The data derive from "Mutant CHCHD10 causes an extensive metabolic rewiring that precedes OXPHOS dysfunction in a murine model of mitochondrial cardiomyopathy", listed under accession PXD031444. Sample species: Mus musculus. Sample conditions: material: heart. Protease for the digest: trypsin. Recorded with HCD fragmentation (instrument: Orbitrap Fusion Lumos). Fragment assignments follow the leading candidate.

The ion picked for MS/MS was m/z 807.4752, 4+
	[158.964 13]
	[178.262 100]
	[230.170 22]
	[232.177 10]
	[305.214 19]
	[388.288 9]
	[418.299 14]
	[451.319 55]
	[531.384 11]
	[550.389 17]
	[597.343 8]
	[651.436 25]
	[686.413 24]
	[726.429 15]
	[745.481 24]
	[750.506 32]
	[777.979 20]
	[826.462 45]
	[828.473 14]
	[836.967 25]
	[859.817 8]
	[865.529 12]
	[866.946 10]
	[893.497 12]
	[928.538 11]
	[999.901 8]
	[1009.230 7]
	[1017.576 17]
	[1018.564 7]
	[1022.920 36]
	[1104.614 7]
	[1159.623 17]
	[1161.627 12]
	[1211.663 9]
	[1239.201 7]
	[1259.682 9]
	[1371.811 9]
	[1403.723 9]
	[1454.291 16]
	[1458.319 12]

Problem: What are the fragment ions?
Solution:
* 451.319 = y1
* 550.389 = y2
* 651.436 = y3
* 750.506 = y4
* 865.529 = y5
* 777.979 = y8²⁺
* 928.538 = y10²⁺
* 418.299 = b1
* 531.384 = b2
* 745.481 = b4
* 1371.811 = b9
* 686.413 = b9²⁺
* 836.967 = b11²⁺
* 1239.201 = b15²⁺
* 826.462 = b15³⁺
* 305.214 = tag ion

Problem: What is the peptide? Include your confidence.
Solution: (+304.21)-ILVDLERLDWDK(+304.21)AWDVTVK(+304.21) [99%]

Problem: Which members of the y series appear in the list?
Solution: y1, y2, y3, y4, y5, y8 and y10.

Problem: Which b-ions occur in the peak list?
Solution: b1, b2, b4, b9, b11 and b15.

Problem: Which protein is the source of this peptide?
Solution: Glycogen phosphorylase, muscle form (Pygm, Q9WUB3), residues 353 to 371.